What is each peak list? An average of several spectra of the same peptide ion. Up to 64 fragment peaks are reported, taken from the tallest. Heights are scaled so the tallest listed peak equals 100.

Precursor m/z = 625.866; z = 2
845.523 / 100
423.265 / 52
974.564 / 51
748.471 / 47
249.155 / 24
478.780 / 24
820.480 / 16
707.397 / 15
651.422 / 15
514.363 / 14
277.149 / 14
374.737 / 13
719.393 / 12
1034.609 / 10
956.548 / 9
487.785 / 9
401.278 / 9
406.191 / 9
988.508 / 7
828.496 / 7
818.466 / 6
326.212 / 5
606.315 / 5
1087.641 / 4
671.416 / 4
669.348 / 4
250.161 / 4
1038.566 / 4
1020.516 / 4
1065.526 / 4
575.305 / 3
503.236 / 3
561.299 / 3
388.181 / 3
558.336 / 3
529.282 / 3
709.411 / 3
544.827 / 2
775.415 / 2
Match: YIEPPHIILR
Estimated probability: 99%
Molecular formula: C60H95N15O14
Explained intensity: 81%
Bonds covered: 7 of 9
Order not shown by the fragments: I8-R10
Labelled peaks: 249.155 = a2, 250.161 = a2 isotope, 277.149 = b2, 326.212 = y5^2, 374.737 = y6^2, 388.181 = b3-H2O, 401.278 = y3, 406.191 = b3, 423.265 = y7^2, 478.780 = y8-H2O^2, 487.785 = y8^2, 503.236 = b4, 514.363 = y4, 558.336 = int PPHII, 651.422 = y5, 671.416 = int PPHIIL, 748.471 = y6, 828.496 = y7-NH3, 845.523 = y7, 956.548 = y8-H2O, 974.564 = y8, 1087.641 = y9

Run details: Sample origin: Zea mays. The fragments were produced by CID.